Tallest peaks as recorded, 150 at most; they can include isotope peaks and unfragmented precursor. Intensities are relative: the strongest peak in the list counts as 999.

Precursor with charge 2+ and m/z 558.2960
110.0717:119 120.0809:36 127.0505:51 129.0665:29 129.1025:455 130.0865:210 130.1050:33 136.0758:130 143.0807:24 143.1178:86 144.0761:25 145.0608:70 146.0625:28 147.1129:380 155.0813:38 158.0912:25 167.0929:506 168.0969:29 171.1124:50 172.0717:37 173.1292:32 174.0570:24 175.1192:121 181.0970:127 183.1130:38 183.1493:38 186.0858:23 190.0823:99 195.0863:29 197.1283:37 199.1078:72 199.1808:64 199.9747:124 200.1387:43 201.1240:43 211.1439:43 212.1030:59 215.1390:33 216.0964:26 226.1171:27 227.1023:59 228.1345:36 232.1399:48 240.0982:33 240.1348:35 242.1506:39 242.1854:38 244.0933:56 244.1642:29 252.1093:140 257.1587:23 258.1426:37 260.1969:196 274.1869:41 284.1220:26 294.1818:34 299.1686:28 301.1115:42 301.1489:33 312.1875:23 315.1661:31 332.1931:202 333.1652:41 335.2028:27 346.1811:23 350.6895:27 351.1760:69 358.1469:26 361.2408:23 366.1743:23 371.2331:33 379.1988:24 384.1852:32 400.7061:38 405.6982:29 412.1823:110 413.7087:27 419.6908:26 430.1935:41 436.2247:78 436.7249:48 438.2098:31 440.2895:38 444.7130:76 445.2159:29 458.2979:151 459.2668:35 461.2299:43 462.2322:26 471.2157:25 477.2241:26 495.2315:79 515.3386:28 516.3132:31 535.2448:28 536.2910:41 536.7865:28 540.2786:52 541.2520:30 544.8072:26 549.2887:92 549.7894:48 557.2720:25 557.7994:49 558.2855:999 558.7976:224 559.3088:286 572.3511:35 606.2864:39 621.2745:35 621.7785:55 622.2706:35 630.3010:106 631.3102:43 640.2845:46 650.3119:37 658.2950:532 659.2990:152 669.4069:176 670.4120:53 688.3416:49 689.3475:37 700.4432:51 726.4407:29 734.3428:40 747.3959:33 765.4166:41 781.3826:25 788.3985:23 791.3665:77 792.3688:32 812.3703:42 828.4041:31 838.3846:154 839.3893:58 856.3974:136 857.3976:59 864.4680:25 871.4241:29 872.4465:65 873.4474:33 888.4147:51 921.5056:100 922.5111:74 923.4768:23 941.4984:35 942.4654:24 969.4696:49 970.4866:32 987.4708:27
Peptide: [Carbamidomethyl]-HGVSGYPTLK
ID confidence: 50%
Next best: H[Carbamidomethyl]GVSGYPTLK (prob. 40%)
Localization is not certain.
Organism: Tenebrio molitor
Observed mass: 1114.577 Da
Fragment ions under the best match:
imm. H 110.0717
int SG-H2O 127.0505
y1-H2O 129.1025
y1-NH3 130.0865
y1-H2O iso1 130.1050
imm. Y 136.0758
int SG 145.0608
y1 147.1129
a1 167.0929
a1 iso1 168.0969
int PT-CO 171.1124
int PT-H2O 181.0970
b1 195.0863
int TL-H2O 197.1283
int PT 199.1078
int TL 215.1390
y2-H2O 242.1854
b2 252.1093
y2 260.1969
int GVSG 301.1489
b3-H2O 333.1652
b3 351.1760
y3 361.2408
b4 438.2098
y4-H2O 440.2895
y4 458.2979
b5-H2O 477.2241
b5 495.2315
precursor-H2O^2 549.2887
precursor-H2O^2 iso1 549.7894
a6 630.3010
a6 iso1 631.3102
b6-H2O 640.2845
b6 658.2950
b6 iso1 659.2990
y7 765.4166
a8 828.4041
b8-H2O 838.3846
b8-H2O iso1 839.3893
b8 856.3974
b8 iso1 857.3976
y9 921.5056
y9 iso1 922.5111

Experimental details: Taxonomy: Tenebrio molitor. Conditions of this sample: material: ovary; time: 1 days post-eclosion. Protease: trypsin. The measurements used Q Exactive HF as the mass spectrometer and HCD for fragmentation.